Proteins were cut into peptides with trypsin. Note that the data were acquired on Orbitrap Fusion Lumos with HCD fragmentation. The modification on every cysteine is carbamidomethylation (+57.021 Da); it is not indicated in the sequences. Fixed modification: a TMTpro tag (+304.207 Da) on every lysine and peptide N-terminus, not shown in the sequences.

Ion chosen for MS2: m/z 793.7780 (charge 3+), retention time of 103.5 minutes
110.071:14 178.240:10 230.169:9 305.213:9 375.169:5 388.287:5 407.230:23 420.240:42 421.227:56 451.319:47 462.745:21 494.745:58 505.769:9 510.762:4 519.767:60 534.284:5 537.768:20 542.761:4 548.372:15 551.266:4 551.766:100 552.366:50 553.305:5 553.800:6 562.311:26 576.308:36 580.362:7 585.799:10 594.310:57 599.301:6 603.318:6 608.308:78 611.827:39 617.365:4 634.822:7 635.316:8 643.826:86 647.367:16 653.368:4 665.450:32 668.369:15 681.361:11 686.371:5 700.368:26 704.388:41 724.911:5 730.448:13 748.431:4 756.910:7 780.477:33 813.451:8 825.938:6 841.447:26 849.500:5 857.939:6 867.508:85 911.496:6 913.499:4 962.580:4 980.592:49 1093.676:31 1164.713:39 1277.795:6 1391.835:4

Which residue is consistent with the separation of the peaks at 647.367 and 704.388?
Spacing 57.021 -> glycine (G), residue mass 57.021.

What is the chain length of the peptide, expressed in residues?
A total of 17 residues.

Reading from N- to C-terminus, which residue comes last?
K (lysine).

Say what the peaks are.
  110.071 imm H
  305.213 whole tag
  375.169 internal M[+15.9949]NI
  420.240 b1
  421.227 b6²⁺
  451.319 y1
  494.745 b7²⁺
  534.284 b3
  542.761 b8-H2O²⁺
  551.766 b8²⁺
  552.366 y2
  599.301 b9-H2O²⁺
  608.308 b9²⁺
  634.822 b10-H2O²⁺
  635.316 b10-NH3²⁺
  643.826 b10²⁺
  647.367 b4
  665.450 y3
  686.371 b5-H2O
  700.368 b11²⁺
  704.388 b5
  756.910 b12²⁺
  780.477 y4
  813.451 a6
  841.447 b6
  849.500 y5-H2O
  857.939 b14²⁺
  867.508 y5
  962.580 y6-H2O
  980.592 y6
  1093.676 y7
  1164.713 y8
  1277.795 y9
  1391.835 y10

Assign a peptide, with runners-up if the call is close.
N[+0.9840]GGLGHM[+15.9949]NIALLSDLTK, probability 99%

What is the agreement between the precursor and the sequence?
The theoretical value, m/z 793.7781, yields a relative error of -0.1 ppm.

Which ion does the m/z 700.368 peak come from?
For m/z 700.368, the assignment is b11²⁺: the first 11 residues (NGGLGHMNIAL), charge 2+.

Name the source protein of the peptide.
Thioredoxin-dependent peroxide reductase, mitochondrial (PRDX3, P30048), residues 150 to 166.

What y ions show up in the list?
y1, y2, y3, y4, y5, y6, y7, y8, y9 and y10.